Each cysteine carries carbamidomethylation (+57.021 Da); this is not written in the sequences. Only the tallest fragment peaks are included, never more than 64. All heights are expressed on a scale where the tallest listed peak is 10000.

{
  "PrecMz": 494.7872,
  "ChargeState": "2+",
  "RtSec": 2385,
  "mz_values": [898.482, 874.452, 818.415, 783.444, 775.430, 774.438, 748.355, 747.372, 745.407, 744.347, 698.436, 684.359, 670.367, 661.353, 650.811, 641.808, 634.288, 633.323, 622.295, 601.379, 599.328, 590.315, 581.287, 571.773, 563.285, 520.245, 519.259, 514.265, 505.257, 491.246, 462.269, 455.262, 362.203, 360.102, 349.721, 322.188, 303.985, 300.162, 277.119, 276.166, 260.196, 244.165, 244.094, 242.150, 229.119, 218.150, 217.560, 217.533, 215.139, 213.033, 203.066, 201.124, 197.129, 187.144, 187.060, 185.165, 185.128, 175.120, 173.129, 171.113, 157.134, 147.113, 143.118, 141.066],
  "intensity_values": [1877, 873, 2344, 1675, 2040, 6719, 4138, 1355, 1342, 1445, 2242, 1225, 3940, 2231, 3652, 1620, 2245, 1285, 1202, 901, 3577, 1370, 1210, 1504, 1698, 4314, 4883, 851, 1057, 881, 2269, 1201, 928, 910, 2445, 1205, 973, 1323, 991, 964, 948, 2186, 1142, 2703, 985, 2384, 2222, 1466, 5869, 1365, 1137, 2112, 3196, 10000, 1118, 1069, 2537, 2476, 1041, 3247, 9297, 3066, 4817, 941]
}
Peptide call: TILAVETNK (confidence 0.99)
Modifications: none | Formula: C43H77N11O15 | Error: -0.2 ppm | Explained intensity: 23% | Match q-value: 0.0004 | Order not shown by the fragments: T1-I2, T7-N8
Matched peaks: y1 147.113 | a2 187.144 | b2-H2O 197.129 | b2 215.139 | y3 362.203 | y4 491.246 | y5 590.315 | y6 661.353 | y7 774.438
Further peaks fit a co-eluting peptide: AIGTDEDLAHSSIR, 3+, precursor 495.58. Ions: y1 175.120 | b2 185.128 | b3 242.150 | y4 462.269 | y5 599.328 | y6 670.367 | y7 783.444

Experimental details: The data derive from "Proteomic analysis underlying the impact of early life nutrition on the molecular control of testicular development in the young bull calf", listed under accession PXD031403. Source organism: Bos taurus. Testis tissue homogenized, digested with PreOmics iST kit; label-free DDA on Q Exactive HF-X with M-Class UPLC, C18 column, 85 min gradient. Experimental condition: material: testes parenchyma. The proteins underwent trypsin digestion. Fragmentation method: HCD.